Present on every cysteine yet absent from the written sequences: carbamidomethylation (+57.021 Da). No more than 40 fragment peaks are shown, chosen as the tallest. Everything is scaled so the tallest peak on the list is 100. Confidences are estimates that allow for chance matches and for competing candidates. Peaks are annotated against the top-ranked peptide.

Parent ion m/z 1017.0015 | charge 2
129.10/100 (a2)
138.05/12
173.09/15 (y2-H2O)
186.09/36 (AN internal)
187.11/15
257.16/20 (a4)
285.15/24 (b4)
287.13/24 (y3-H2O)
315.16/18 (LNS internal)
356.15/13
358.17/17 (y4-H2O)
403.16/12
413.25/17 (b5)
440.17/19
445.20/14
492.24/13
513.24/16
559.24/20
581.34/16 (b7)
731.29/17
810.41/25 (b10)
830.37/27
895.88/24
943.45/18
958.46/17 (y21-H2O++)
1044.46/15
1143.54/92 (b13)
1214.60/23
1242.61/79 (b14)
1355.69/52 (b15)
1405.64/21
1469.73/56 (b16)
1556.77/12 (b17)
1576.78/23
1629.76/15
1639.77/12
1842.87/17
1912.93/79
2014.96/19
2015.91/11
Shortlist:
1) VGGAKPAGGDFGEVLNSTANAT	0.90
Modified residues: none
Calculated mass: 2031.9861 Da
Error: +1.1 ppm
Intensity explained: 58%
Protein's organism: Mus musculus
Precursor neutral mass: 2031.988 Da
Order taken from the database: V1-A4, P6-A7, G8-D10, F11-E13, T18-T22

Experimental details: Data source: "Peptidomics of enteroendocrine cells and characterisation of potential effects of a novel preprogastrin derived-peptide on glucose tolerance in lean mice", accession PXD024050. The sample was sourced from Mus musculus. A protease was not used on the sample before the peptides were measured. Mass spectrometer: Q Exactive.